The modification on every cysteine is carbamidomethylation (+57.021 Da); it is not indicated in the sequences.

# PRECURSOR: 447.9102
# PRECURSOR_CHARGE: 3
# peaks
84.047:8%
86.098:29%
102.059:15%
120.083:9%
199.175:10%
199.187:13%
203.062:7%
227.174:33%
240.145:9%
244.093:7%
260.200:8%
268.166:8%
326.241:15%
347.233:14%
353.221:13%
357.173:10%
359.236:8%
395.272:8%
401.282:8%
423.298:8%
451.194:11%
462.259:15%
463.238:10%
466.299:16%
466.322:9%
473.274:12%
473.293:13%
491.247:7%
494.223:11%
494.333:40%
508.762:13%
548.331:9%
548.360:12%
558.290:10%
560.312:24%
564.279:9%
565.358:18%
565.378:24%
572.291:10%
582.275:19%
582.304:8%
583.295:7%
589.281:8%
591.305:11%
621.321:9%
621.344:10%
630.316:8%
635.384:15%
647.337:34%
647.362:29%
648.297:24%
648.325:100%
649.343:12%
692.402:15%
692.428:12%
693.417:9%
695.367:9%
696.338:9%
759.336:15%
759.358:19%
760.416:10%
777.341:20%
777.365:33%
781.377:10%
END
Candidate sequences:
- LLVPAAEGEDSLK - 99%
Modifications: none
Mass error: -7.4 ppm
Matched intensity: 39%
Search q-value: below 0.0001
Protein: KH domain-containing RNA-binding protein QKI (QKI, Q96PU8)
Species: Homo sapiens
Measured neutral mass: 1340.709 Da
Order not shown by the fragments: L12-K13
Fragment annotation: [(260.200, "y2+"), (347.233, "y3+"), (462.259, "y4+"), (591.305, "y5+"), (648.325, "y6+"), (777.365, "y7+"), (558.290, "y11++"), (227.174, "b2+"), (326.241, "b3+"), (423.298, "b4+"), (494.333, "b5+"), (565.378, "b6+"), (630.316, "y6-H2O+"), (759.358, "y7-H2O+"), (268.166, "int. VPA"), (86.098, "imm. L/I")]

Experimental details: Source organism: Homo sapiens. Sample conditions: material: induced pluripotent stem cells; strain: 32R1-P32. Digested with trypsin. These spectra were measured on TripleTOF 5600.